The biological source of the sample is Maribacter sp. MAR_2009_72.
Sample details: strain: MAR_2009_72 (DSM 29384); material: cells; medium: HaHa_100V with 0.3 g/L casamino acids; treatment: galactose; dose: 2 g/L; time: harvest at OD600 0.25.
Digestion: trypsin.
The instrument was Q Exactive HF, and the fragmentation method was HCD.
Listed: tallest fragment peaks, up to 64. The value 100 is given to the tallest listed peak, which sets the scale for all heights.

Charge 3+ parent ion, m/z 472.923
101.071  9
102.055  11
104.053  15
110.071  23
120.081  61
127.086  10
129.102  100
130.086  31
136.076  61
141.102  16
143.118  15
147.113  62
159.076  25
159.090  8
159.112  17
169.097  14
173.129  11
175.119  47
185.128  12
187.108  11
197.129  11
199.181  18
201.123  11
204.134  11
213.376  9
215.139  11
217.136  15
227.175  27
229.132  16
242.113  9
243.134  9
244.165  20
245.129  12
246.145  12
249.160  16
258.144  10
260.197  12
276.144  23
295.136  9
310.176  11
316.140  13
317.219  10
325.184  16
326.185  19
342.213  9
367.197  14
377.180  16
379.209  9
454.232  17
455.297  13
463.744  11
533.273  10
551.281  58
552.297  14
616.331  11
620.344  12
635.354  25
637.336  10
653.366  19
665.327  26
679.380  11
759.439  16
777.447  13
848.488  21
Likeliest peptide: KIYFTVNPSGYK
ID confidence: firm
PTMs: none; Intensity explained: 43%; Backbone bonds with an ion: 7 of 11
Annotated peaks: immonium F (120.081), y1-H2O (129.102), y1-NH3 (130.086), immonium Y (136.076), y1 (147.113), internal-PSG (242.113), y5^2 (276.144), y2 (310.176), y3 (367.197), y4 (454.232), y5-H2O (533.273), y5 (551.281), b5-H2O (635.354), b5 (653.366), y6 (665.327)